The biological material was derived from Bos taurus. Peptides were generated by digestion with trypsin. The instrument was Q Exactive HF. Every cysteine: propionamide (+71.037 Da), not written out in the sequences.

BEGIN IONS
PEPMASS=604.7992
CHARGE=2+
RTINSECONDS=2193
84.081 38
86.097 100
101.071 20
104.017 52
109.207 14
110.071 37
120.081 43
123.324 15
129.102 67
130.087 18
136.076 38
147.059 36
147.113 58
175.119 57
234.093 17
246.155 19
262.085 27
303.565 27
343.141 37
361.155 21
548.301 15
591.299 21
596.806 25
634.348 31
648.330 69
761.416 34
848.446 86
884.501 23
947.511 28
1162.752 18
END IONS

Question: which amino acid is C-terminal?
It is arginine (R).

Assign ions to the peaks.
y1 (175.119); y2 (246.155); y6 (648.330); y7 (761.416); y8 (848.446); y9 (947.511); b2 (262.085); b3 (361.155); b3-H2O (343.141); a1 (147.059); a2 (234.093); L/I immonium (86.097)

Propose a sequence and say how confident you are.
  CSVSLSSVEAR, almost certain, 99%